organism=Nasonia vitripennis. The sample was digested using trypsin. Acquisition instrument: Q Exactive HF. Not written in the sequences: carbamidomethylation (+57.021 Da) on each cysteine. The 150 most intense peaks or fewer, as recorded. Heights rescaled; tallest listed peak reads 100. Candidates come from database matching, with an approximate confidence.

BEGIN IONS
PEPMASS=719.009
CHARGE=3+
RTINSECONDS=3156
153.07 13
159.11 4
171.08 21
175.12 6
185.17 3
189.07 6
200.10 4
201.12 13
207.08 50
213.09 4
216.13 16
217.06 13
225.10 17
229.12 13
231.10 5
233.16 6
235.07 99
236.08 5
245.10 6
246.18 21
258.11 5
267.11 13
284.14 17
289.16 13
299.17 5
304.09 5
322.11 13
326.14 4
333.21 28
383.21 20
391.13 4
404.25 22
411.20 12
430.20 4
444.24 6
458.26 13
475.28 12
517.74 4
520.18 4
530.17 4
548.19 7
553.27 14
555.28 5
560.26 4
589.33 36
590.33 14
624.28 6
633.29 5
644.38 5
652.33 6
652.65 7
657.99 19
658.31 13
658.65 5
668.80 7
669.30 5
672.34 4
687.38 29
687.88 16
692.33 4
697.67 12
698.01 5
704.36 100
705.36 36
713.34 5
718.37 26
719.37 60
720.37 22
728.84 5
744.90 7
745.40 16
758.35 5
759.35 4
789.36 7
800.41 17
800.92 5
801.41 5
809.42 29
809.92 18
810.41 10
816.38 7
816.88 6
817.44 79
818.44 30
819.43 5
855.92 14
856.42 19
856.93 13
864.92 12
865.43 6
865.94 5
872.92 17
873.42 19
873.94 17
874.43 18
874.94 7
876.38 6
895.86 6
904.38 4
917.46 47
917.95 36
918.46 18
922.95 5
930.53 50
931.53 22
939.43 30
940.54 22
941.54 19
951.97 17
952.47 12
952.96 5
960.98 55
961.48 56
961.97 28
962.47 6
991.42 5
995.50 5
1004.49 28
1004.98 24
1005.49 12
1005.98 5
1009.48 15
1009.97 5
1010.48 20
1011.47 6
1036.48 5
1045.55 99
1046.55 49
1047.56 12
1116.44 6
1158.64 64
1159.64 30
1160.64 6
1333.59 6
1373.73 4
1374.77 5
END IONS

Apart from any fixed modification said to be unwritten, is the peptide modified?
Affirmative: oxidation on M1.

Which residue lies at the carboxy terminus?
That is lysine (K).

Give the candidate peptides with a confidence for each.
1) M[+15.9949]SSSEEDSKIDLLDNAASVK, 99%

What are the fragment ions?
171.08 b2-CH4SO, 201.12 internal-ID-CO, 207.08 a2, 216.13 internal-SK, 217.06 b2-H2O, 229.12 internal-ID, 235.07 b2, 236.08 b2 iso1, 246.18 y2, 258.11 b3-CH4SO, 304.09 b3-H2O, 322.11 b3, 333.21 y3, 391.13 b4-H2O, 404.25 y4, 444.24 internal-DSKI, 458.26 y5-NH3, 475.28 y5, 520.18 b5-H2O, 589.33 y6, 687.38 y13²⁺, 697.67 parent-CH4SO³⁺, 698.01 parent-CH4SO³⁺ iso1, 704.36 y7, 705.36 y7 iso1, 713.34 parent-NH3³⁺, 744.90 y14²⁺, 800.41 y8-NH3, 801.41 y8-NH3 iso1, 809.42 y15²⁺, 809.92 y15²⁺ iso1, 817.44 y8, 818.44 y8 iso1, 864.92 y16-H2O²⁺, 865.43 y16-H2O²⁺ iso1, 865.94 y16-H2O²⁺ iso2, 873.94 y16²⁺, 874.43 y16²⁺ iso1, 874.94 y16²⁺ iso2, 876.38 b16²⁺, 917.46 y17²⁺, 917.95 y17²⁺ iso1, 918.46 y17²⁺ iso2, 930.53 y9, 931.53 y9 iso1, 951.97 y18-H2O²⁺, 952.47 y18-H2O²⁺ iso1, 960.98 y18²⁺, 961.48 y18²⁺ iso1, 961.97 y18²⁺ iso2, 962.47 y18²⁺ iso3, 995.50 y19-H2O²⁺, 1004.49 y19²⁺, 1004.98 y19²⁺ iso1, 1005.49 y19²⁺ iso2, 1005.98 y19²⁺ iso3, 1045.55 y10, 1046.55 y10 iso1, 1047.56 y10 iso2, 1158.64 y11, 1159.64 y11 iso1

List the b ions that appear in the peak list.
b2, b3 and b16.

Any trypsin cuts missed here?
Missed cleavages: 1; C-terminal to K9.